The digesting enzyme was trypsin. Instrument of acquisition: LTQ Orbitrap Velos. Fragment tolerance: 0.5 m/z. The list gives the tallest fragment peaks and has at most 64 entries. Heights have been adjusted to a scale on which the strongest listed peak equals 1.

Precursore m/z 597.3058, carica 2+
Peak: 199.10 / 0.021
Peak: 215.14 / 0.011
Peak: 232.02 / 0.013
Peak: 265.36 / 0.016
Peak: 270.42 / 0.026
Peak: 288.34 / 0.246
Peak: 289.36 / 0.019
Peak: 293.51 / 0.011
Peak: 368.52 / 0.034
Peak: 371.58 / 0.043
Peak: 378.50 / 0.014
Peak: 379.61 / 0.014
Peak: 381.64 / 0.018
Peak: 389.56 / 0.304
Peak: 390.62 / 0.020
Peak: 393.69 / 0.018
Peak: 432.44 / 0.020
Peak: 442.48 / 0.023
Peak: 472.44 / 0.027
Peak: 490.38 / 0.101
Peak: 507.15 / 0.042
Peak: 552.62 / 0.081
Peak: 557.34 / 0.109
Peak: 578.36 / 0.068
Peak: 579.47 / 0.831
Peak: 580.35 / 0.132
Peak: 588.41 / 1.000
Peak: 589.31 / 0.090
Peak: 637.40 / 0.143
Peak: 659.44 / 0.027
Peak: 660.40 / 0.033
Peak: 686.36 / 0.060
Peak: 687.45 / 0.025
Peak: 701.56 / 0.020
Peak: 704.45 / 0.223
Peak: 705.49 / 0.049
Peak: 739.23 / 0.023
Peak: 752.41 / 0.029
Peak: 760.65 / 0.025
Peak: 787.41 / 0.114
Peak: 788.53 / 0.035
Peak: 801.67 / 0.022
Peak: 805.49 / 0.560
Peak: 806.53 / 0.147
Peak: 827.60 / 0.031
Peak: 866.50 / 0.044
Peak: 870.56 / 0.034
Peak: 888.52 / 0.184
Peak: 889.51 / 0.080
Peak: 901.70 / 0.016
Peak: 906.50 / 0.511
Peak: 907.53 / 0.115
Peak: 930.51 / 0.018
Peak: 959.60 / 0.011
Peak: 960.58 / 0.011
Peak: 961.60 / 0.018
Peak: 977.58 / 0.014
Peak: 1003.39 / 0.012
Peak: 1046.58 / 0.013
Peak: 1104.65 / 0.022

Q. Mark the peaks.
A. 288.34 = y3, 490.38 = y5, 637.40 = y6, 752.41 = y7, 866.50 = y8, 442.48 = b4, 557.34 = b5, 704.45 = b6, 805.49 = b7, 906.50 = b8, 1104.65 = b10, 472.44 = y5-H2O, 686.36 = b6-H2O, 787.41 = b7-H2O, 888.52 = b8-H2O, 588.41 = precursor-H2O++, 705.49 = b6 isotope, 806.53 = b7 isotope, 907.53 = b8 isotope

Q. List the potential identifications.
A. LTINDFTTPTA
How sure: 99%

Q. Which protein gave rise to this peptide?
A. Iron-regulated protein (frpC, P73019), residues 581 to 591.